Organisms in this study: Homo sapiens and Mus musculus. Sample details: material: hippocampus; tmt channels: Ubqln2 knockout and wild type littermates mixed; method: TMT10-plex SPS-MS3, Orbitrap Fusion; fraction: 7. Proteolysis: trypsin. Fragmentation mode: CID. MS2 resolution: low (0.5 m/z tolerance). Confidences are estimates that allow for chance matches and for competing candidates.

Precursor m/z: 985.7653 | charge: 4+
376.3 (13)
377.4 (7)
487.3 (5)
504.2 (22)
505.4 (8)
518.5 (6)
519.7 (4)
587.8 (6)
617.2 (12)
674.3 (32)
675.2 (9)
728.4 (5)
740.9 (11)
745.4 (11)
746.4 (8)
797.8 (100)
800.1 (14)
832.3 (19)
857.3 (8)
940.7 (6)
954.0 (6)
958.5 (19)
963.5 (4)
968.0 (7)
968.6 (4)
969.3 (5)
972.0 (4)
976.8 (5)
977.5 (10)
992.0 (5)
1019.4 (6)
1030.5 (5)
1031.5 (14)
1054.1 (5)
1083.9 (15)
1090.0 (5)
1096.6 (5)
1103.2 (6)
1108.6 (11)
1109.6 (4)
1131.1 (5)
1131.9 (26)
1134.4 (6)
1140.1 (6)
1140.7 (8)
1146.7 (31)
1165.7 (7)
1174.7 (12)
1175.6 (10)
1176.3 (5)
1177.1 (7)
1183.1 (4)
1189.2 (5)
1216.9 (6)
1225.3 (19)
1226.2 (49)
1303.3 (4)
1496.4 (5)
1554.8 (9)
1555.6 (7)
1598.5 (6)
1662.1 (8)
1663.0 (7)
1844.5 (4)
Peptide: [TMT6plex]-DVHTALSTPGSGQLPGTNDLASTPGSGSSSVSAGLQK[TMT6plex] 90%
Mods: a TMT 6/10/11-plex tag on the N-terminus and a TMT 6/10/11-plex tag on K37
Precursor error: +2.4 ppm
Protein: Disabled homolog 2-interacting protein (Dab2ip, Q3UHC7)
Protein positions: 648-684
Species: Mus musculus
Measured neutral mass: 3939.032 Da
Ions assigned:
  376.3 y1
  487.3 y2-17
  504.2 y2
  505.4 y2 isotope
  617.2 y3
  674.3 y4
  675.2 y4 isotope
  728.4 y5-17
  740.9 b13^2+
  745.4 y5
  797.8 b14^2+
  832.3 y6
  1030.5 b19-18^2+
  1131.9 b21^2+
  1225.3 b23^2+
  1554.8 b31^2+
  1598.5 b32^2+
  1662.1 b34^2+